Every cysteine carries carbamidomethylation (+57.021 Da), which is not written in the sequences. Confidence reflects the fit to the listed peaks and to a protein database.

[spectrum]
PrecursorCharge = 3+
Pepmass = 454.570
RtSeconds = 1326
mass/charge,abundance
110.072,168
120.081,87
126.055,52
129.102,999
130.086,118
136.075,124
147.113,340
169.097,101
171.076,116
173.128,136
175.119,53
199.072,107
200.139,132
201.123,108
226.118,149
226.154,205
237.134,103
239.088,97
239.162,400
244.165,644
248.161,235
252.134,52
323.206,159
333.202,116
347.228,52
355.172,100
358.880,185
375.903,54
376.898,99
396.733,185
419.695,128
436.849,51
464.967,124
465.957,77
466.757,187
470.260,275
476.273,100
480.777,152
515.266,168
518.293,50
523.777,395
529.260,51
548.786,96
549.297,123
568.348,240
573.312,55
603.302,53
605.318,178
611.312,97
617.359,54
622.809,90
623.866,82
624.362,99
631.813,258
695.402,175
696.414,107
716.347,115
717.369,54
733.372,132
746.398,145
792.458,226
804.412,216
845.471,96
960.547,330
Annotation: y1 at 147.113, y2 at 248.161, y3 at 347.228, y4 at 476.273, y5 at 605.318, y6 at 733.372, y7 at 804.412, y8++ at 466.757, y9++ at 523.777, y10++ at 573.312, y1-H2O at 129.102, y1-NH3 at 130.086, y6-NH3 at 716.347, y9-NH3++ at 515.266, b2-H2O at 199.072, b6-H2O at 611.312
Peptide call: ESVNKAQEEVTK (confidence 99%)
Modified residues: none
Theoretical neutral mass: 1360.6834 Da
Share of listed intensity explained: 34%
Backbone bonds with an ion: 10 of 11
From protein: Structural maintenance of chromosomes protein 2 (SMC2, O95347)
Protein positions: 866-877
Neutral mass: 1360.688 Da
Residues whose order the peaks leave open: E1-S2

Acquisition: Species: Homo sapiens. The peptides result from digestion with trypsin. Ions fragmented via HCD.